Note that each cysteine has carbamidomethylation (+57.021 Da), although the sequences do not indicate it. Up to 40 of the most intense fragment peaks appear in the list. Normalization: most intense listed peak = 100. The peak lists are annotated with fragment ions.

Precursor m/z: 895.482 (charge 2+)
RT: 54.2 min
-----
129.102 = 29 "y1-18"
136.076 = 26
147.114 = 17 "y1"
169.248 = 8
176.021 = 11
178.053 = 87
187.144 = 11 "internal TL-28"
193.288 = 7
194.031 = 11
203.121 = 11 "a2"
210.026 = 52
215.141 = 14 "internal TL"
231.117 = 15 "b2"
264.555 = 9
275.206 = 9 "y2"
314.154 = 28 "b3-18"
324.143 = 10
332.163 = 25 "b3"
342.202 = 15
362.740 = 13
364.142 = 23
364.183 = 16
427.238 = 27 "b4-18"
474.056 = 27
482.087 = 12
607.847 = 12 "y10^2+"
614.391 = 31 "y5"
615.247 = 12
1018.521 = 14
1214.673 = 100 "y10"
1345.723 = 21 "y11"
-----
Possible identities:
1. MVTLMPVQEFPIEKK (confident)
Elemental formula: C82H136N18O22S2
Explained intensity: 50%
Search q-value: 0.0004
From protein: Coilin (COIL, Q8RWK8)
Location: 458-472
Organism: Arabidopsis thaliana

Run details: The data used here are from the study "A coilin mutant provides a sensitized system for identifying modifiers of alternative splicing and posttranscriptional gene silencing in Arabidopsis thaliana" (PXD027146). Organism(s): Arabidopsis thaliana. The proteins underwent trypsin digestion. Measured on Q Exactive (HCD).